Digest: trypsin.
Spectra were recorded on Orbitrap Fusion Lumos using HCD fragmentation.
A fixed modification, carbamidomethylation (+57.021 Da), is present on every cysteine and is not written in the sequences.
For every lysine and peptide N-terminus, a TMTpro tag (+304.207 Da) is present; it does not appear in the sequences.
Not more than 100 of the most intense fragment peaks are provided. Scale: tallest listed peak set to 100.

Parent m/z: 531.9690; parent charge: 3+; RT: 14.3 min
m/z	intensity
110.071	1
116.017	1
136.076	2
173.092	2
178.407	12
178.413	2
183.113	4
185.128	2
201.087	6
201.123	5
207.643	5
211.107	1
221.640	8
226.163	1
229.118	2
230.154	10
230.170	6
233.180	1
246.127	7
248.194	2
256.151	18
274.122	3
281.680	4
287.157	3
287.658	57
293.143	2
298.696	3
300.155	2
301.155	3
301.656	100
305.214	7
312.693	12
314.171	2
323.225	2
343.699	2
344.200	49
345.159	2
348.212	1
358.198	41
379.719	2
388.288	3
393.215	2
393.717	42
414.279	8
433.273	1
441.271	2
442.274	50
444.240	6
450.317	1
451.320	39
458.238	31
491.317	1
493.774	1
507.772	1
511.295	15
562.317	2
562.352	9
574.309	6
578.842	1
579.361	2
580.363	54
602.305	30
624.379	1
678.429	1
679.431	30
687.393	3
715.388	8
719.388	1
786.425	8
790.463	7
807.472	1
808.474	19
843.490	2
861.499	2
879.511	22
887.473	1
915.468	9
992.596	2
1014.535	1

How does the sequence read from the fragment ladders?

The precursor at m/z 531.9690 with charge 3+ has a neutral mass of 1592.885 Da.

y series, read from the C-terminus, beginning at water plus a proton (19.018):
y1 451.320: +432.302 = K(+304.21)
y2 580.363: +129.043 = E
y3 679.431: +99.068 = V
y4 808.474: +129.043 = E
y5 879.511: +71.037 = A
y6 992.596: +113.085 = L/I
Beyond the last y ion, up to the whole peptide (MH+): 601.30 = possibly C(+57.02) + H, after taking off the terminal +304.21 (order not shown)

b ladder as read from the N-terminus, with a proton (1.007) as the base:
b1 442.274: +441.267 = H with the terminal +304.21
b2 602.305: +160.031 = C(+57.02)
b3 715.388: +113.083 = L/I
b4 786.425: +71.037 = A
b5 915.468: +129.043 = E
b6 1014.535: +99.067 = V
From the last b ion to the whole peptide (MH+ - H2O): 561.35 = possibly E + K(+304.21) (order not shown)

Assigned peptide HCIAEVEK, theoretical mass 1592.884 Da. Note that the steps do not separate L from I.

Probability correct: 99%
Peak identities:
ion	m/z
H immonium	110.071
AE-CO internal	173.092
IA internal	185.128
AE internal	201.087
EV-CO internal	201.123
EV-H2O internal	211.107
b1(2+)	221.640
y1(2+)	226.163
EV internal	229.118
CI-CO internal	246.127
CI internal	274.122
y2-H2O(2+)	281.680
AEV internal	300.155
b2(2+)	301.656
cleaved tag	305.214
IAE internal	314.171
CIA internal	345.159
b3(2+)	358.198
b4(2+)	393.717
a1	414.279
b1	442.274
y1	451.320
b5(2+)	458.238
b6(2+)	507.772
y2-H2O	562.352
a2	574.309
y2	580.363
b2	602.305
y3	679.431
a3	687.393
b3	715.388
b4	786.425
y4-H2O	790.463
y4	808.474
y5-H2O	861.499
y5	879.511
a5	887.473
b5	915.468
y6	992.596
b6	1014.535